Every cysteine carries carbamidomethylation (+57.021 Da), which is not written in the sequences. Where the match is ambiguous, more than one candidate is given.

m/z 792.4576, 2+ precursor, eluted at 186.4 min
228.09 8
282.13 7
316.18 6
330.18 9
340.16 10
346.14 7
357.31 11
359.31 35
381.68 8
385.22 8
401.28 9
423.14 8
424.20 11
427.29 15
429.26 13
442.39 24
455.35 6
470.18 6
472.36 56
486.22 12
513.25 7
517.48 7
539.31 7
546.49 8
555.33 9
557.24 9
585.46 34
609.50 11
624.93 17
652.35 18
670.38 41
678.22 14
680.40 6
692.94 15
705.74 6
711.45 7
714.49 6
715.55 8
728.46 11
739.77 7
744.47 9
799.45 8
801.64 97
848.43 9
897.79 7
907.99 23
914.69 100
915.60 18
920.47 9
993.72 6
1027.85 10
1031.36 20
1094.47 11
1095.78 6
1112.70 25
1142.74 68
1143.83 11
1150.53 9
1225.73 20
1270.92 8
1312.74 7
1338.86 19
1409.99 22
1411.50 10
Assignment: AELQDILSEIIIAR, probability 99%
Elemental formula: C70H122N18O23
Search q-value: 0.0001
Observed mass: 1582.901 Da
Annotation: y3 = 359.31; y7^2 = 401.28; b4-H2O = 424.20; b4 = 442.39; y4-NH3 = 455.35; y4 = 472.36; b5-H2O = 539.31; b5 = 557.24; y5 = 585.46; b6-H2O = 652.35; b6 = 670.38; y6 = 714.49; y7 = 801.64; y8 = 914.69; y8 iso1 = 915.60; y9 = 1027.85; b10-NH3 = 1095.78; b10 = 1112.70; y10 = 1142.74; y10 iso1 = 1143.83; b11 = 1225.73; y11 = 1270.92; b12 = 1338.86; b13 = 1409.99

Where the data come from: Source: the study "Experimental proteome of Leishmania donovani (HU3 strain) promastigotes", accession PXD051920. This sample is of Leishmania donovani origin. Sample conditions: strain: HU3; material: promastigote cells; time: mid-logarithmic growth phase; medium: RPMI with 10% fetal bovine serum and hemin. The proteins were cleaved with trypsin. Acquisition was done on LTQ Orbitrap Velos. MS2 resolution: low (0.5 m/z tolerance).